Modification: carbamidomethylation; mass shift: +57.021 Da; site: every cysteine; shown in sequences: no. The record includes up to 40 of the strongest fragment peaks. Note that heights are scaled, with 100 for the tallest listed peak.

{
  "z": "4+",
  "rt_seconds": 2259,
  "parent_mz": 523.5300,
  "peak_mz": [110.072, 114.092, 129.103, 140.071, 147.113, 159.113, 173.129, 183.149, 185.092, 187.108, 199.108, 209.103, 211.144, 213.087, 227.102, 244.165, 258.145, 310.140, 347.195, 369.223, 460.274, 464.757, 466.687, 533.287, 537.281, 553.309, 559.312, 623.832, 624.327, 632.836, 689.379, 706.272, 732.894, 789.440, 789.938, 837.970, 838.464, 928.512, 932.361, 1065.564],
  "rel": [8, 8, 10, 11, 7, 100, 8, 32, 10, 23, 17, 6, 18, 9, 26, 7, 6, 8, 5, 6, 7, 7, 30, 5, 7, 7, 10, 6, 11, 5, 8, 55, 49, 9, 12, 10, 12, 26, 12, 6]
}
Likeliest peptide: SVETPLSIQAHPNKELAEK
Certainty: fairly confident
Precursor mass error: -4.7 ppm | Cleavages seen: 11 of 18 | Protein: Mannose-6-phosphate isomerase (MPI, P34949) | Neutral mass: 2090.091 Da | Order not shown by the fragments: S1-V2, E3-T4, Q9-A10, P12-E15, A17-E18
What each peak is: 110.072: H immonium | 129.103: y1-18 | 147.113: y1 | 159.113: a2 | 183.149: int(PL-28) | 187.108: b2 | 199.108: int(TP) | 209.103: int(AH) | 211.144: int(PL) | 258.145: y2-18 | 347.195: y3 | 460.274: y4 | 464.757: y8^2 | 533.287: y9^2 | 623.832: y11-18^2 | 624.327: y11-17^2 | 632.836: y11^2 | 689.379: y12^2 | 732.894: y13^2 | 789.440: y14^2 | 789.938: y14^2 isotope | 837.970: y15^2 | 838.464: y15^2 isotope | 928.512: y8 | 1065.564: y9

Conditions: The sample comes from Homo sapiens. How were the ions fragmented? By HCD.